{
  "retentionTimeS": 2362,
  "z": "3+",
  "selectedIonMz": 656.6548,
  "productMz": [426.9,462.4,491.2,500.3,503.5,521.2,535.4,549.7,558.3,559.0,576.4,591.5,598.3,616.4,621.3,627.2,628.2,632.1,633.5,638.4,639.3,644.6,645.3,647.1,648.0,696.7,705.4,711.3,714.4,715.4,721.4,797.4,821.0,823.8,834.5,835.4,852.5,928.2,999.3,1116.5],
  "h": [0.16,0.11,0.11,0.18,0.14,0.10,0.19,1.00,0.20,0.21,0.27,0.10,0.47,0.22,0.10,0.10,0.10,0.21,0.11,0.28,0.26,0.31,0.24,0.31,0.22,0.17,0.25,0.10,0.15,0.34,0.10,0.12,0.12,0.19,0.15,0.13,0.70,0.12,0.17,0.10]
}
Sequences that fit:
1. M(+15.99)GAQVLVQSSVFENSAER (prob. 90%)
Chemical formula: C82H134N24O30S
Calculated mass: 1966.9418 Da
Mass error: +0.4 ppm
Share of listed intensity explained: 51%
Bond coverage: 8 of 17
Stretches of unproven order: M1-V5, Q8-V11, A16-R18
Fragment ions:
426.9: y7++
462.4: y4
500.3: b10-H2O++
503.5: b5
549.7: b11-H2O++
559.0: b11++
576.4: y5
598.3: b6-H2O
616.4: b6
627.2: y11++
705.4: y6
715.4: b7
797.4: b15++
834.5: y7-H2O
852.5: y7

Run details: Sample origin: Verticillium longisporum. Sample conditions: strain: Vl43; material: culture supernatant (exoproteome); medium: simulated xylem medium; time: 4 days in test medium after 4 days pre-culture. The peptides come from proteins digested with trypsin. The peptide ions were fragmented by CID; the mass spectrometer was LTQ Orbitrap Velos. The fragment scans are low resolution (about ±0.5 m/z).